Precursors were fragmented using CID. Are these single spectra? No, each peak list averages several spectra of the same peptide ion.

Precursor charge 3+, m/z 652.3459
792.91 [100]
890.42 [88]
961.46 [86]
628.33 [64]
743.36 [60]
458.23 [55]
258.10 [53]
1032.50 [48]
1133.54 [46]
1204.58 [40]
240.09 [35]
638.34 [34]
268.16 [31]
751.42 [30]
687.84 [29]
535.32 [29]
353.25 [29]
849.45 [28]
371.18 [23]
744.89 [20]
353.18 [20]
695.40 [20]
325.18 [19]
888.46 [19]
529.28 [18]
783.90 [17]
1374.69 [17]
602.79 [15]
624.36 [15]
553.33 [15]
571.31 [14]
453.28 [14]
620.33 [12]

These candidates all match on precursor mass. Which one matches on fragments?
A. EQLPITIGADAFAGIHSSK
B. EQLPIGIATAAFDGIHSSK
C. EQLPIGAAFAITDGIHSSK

Selected: B, EQLPIGIATAAFDGIHSSK.

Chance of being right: 99%
Fragment assignments: 458.23: y4, 571.31: y5, 628.33: y6, 743.36: y7, 890.42: y8, 961.46: y9, 1032.50: y10, 1133.54: y11, 1204.58: y12, 602.79: y12^2, 1374.69: y14, 687.84: y14^2, 792.91: y16^2, 849.45: y17^2, 258.10: b2, 371.18: b3, 638.34: b6, 751.42: b7, 783.90: y16-H2O^2, 240.09: b2-H2O, 353.18: b3-H2O, 620.33: b6-H2O, 268.16: int. PIG, 553.33: int. PIGIAT